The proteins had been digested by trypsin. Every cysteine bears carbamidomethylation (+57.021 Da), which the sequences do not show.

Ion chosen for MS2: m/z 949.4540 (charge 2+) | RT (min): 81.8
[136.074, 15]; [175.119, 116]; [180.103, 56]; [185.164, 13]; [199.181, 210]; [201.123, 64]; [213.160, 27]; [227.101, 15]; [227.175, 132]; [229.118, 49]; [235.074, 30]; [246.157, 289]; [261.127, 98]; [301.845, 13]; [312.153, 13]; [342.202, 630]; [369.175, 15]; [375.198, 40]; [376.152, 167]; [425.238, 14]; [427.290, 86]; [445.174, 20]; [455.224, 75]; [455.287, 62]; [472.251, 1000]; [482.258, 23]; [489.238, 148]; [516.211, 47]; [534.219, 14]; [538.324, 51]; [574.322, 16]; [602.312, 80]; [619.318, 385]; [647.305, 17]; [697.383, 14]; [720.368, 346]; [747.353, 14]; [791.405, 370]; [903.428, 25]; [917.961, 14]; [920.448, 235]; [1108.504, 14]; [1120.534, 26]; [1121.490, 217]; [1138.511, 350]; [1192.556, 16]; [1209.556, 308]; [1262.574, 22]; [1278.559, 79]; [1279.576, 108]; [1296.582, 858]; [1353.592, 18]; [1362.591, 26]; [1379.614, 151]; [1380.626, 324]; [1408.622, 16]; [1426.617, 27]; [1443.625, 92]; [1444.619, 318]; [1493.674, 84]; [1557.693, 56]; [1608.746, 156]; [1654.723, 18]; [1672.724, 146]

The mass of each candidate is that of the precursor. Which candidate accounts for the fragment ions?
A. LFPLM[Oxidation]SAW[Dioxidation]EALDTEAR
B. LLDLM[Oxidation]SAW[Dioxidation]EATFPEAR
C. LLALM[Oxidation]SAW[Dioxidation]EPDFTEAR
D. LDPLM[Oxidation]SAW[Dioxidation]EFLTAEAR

B. Matching b and y ions: 3 for A, 16 for B, 4 for C and 4 for D.

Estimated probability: 90%
Peak identities: y1 = 175.119; y2 = 246.157; y3 = 375.198; y4 = 472.251; y5 = 619.318; y6 = 720.368; y7 = 791.405; y8 = 920.448; y9 = 1138.511; y10 = 1209.556; y11 = 1296.582; y12 = 1443.625; b2 = 227.175; b3 = 342.202; b4 = 455.287; b11 = 1279.576; y4-NH3 = 455.224; y8-NH3 = 903.428; y9-NH3 = 1121.490; y11-H2O = 1278.559; y12-CH4SO = 1379.614; y14-NH3 = 1654.723; b5-CH4SO = 538.324; a2 = 199.181; a4 = 427.290; internal LD-CO = 201.123; internal PE = 227.101; internal LD = 229.118; internal M[Oxidation]S = 235.074; internal LM[Oxidation] = 261.127; internal DLM[Oxidation] = 376.152; internal LDLM[Oxidation] = 489.238